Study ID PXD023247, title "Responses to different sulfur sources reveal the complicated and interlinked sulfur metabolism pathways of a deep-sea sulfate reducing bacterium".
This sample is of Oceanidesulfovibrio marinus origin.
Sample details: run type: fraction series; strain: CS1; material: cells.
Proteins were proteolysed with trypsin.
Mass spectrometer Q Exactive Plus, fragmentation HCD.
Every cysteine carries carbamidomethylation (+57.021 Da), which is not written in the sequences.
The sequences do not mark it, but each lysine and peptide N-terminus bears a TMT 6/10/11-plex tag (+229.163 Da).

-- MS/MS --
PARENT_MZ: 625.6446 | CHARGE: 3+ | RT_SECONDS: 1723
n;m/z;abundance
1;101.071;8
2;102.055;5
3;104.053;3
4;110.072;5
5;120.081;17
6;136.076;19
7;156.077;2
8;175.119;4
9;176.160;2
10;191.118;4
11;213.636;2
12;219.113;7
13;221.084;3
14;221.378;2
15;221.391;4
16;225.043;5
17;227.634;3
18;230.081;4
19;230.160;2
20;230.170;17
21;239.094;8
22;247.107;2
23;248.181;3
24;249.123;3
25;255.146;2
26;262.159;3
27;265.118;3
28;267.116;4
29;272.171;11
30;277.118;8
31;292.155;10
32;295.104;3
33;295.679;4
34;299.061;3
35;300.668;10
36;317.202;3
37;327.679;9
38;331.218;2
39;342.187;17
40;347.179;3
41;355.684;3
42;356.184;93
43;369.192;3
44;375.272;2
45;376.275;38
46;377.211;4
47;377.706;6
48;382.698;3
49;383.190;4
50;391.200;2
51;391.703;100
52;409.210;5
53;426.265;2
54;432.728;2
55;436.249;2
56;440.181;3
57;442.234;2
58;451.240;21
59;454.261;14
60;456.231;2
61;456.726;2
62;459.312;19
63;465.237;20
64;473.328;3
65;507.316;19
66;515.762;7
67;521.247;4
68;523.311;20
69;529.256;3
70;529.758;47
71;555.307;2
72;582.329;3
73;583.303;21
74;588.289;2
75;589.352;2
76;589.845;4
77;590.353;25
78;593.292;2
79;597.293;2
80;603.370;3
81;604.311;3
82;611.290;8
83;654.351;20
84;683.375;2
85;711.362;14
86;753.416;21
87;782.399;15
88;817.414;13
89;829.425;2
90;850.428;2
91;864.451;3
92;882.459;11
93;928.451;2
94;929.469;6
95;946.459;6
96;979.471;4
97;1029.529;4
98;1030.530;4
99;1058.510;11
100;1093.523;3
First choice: SHEQAFEYMM(ox)K
Est. probability: 60%
Could also be: SHEQAFEYM(ox)MK - 40%
These differ only in where the modification sits.
Fragment assignments for the leading candidate:
391.703  b5++
356.184  b4++
529.758  b7++
376.275  y1
590.353  y3-CH4SO
583.303  b3
753.416  y4-CH4SO
654.351  y3
523.311  y2
465.237  b6++
459.312  y2-CH4SO
136.076  immonium Y
120.081  immonium F
230.170  intact tag
782.399  b5
711.362  b4
454.261  b2
817.414  y4
1058.510  b7
882.459  y5-CH4SO
292.155  b3++
327.679  y3++
277.118  internal-FE
101.071  immonium Q
611.290  b8++
219.113  internal-AF
946.459  y5
929.469  b6
102.055  immonium E
409.210  y4++
110.072  immonium H
383.190  b5-NH3++
295.679  y3-CH4SO++
191.118  internal-AF-CO
1030.530  y6-CH4SO M+1
1029.529  y6-CH4SO
521.247  b7-NH3++
377.211  y4-CH4SO++
317.202  b1
227.634  b2++
347.179  b4-H2O++
104.053  immonium M
262.159  y2++
1093.523  y6
382.698  b5-H2O++
604.311  precursor-CH4SO+++
249.123  internal-FE-CO
440.181  internal-FEY
230.160  y2-CH4SO++
928.451  y5-H2O
426.265  a2
436.249  b2-H2O
555.307  a3
456.231  b6-H2O++
456.726  b6-NH3++